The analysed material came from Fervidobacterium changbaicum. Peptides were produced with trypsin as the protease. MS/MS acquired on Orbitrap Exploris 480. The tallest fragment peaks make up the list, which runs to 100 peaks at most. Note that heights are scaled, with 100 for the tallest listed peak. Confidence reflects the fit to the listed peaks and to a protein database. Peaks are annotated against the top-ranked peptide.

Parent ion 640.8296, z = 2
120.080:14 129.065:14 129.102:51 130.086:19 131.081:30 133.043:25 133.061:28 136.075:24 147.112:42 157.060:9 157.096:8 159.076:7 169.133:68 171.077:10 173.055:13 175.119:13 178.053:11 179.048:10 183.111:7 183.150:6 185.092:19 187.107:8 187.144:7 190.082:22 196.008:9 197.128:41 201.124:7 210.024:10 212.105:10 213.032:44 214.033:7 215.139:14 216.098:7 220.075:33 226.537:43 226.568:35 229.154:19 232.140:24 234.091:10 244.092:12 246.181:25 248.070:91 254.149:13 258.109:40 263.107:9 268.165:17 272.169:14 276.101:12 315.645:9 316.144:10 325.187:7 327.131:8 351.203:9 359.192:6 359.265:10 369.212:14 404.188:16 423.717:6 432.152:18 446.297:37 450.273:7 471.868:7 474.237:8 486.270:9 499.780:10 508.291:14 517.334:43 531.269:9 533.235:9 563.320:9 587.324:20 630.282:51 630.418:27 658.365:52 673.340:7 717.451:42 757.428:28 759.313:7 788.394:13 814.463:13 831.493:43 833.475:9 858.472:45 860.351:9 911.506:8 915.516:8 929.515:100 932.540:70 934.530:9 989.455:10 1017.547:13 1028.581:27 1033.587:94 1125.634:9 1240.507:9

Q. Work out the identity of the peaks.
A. 147.11 -> y1 +K, 246.18 -> y2 +V, 359.27 -> y3 +I, 446.30 -> y4 +S, 517.33 -> y5 +A, 630.42 -> y6 +I, 717.45 -> y7 +S, 831.49 -> y8 +N, 932.54 -> y9 +T, 1033.59 -> y10 +T, 248.07 -> b2 +SC[+57.0215], 129.10 -> y1-H2O, 130.09 -> y1-NH3, 229.15 -> y2-NH3, 814.46 -> y8-NH3, 915.52 -> y9-NH3, 508.29 -> y10-H2O++, 432.15 -> b4-H2O, 220.08 -> a2, 359.19 -> internal-SIAS, 133.04 -> imm(C(cam))

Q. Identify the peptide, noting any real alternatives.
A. SC[+57.0215]TTNSIASIVK (prob. 99%)

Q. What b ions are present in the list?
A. b2.

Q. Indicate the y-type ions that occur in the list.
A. y1, y2, y3, y4, y5, y6, y7, y8, y9 and y10.

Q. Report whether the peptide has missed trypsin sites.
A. No missed sites.